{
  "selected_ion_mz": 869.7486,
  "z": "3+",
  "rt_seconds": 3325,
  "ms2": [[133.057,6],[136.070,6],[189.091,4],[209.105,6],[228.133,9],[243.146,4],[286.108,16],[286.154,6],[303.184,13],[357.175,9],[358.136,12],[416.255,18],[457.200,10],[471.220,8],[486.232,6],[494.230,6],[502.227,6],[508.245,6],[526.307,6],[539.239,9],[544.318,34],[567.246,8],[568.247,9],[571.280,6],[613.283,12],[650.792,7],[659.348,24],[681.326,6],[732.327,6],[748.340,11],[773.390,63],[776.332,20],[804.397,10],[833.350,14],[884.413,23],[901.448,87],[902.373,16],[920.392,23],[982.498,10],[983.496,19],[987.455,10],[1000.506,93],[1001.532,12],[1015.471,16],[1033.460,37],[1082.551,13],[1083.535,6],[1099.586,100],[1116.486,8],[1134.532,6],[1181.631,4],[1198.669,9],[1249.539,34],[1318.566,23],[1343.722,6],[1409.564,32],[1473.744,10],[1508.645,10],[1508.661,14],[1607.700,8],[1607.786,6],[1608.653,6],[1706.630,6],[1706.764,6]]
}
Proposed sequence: AHFEQYGSLTDC(+57.02)VVVQNDQLQR
Reliability: 0.99
Modified residues: carbamidomethylation on C12
Calculated mass: 2606.2183 Da
Precursor error: +2.2 ppm
Bonds covered: 16 of 21
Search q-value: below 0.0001
Neutral mass: 2606.224 Da
Stretches of unproven order: A1-H2, F3-Q5, L20-R22
Annotation: y9 (1099.586) | y8 (1000.506) | y7 (901.448) | y6 (773.390) | b9 (1033.460) | y4 (544.318) | b11 (1249.539) | b12 (1409.564) | y5 (659.348) | y7-NH3 (884.413) | b8 (920.392) | b6 (776.332) | y8-NH3 (983.496) | y3 (416.255) | b8-H2O (902.373) | b9-H2O (1015.471) | b7 (833.350) | y9-NH3 (1082.551) | b5 (613.283) | int. QND (358.136) | a6 (748.340) | int. VQND (457.200) | b13 (1508.645) | y8-H2O (982.498) | int. VQ (228.133) | y10 (1198.669) | int. DQL (357.175) | int. NDQL (471.220) | b14 (1607.700) | b10 (1134.532) | b2 (209.105) | y2-NH3 (286.154) | b9-H2O++ (508.245) | y4-H2O (526.307) | b15 (1706.764) | y10-NH3 (1181.631)

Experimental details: organism=Cyprinus carpio. The sample: material: skin mucus; treatment: Ichthyophthirius multifiliis exposure by cohabitation; time: 9 days post-exposure; group: exposed 9 days. The sample was digested using trypsin. MS used: TripleTOF 5600.